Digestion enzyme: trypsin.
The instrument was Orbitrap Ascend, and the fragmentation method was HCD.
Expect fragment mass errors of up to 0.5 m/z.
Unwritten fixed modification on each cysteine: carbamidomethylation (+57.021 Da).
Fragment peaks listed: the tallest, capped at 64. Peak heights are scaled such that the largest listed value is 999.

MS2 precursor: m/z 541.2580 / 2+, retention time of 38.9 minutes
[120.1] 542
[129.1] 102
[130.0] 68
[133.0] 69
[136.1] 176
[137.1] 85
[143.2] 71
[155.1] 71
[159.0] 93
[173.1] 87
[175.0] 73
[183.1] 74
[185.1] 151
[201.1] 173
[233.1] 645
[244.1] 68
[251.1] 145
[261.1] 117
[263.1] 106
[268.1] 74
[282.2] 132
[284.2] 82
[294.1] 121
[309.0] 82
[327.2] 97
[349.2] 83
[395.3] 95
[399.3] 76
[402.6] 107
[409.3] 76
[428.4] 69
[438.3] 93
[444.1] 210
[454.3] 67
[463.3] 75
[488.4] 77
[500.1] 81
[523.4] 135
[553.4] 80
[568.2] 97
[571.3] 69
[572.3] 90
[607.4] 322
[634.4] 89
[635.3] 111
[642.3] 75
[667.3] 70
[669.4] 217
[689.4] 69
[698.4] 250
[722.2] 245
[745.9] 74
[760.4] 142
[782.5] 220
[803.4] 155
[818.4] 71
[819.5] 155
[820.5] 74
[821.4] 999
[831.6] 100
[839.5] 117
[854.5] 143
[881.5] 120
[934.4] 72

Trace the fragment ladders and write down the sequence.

With a charge of 2+, the precursor at m/z 541.2580 amounts to 1080.501 Da as a neutral molecule.

y ions, from the C-terminus, starting at water plus a proton (19.018):
y? 155.1: +136.1 = a gap of unknown composition
y? 284.2: +129.1 = E
y? 444.1: +159.9 = C(+57.02)
y? 607.4: +163.3 = Y
y? 722.2: +114.8 = D
y? 821.4: +99.2 = V
y? 934.4: +113.0 = L/I
MH+ minus the last y ion: 147.1 = F

Result: FLVDYCE<136.1>, incomplete where a mass is shown. L stands for leucine or isoleucine, which have the same mass.

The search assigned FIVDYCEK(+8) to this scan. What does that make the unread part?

The gap of 136.1 is K(+8), calculated 136.109.
Peptide mass: 1080.504 Da (calculated).

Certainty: 99%
Identified fragments:
821.4  y6
233.1  a2
607.4  y4
722.2  y5
444.1  y3
136.1  imm. Y
261.1  b2
284.2  y2
934.4  y7
155.1  y1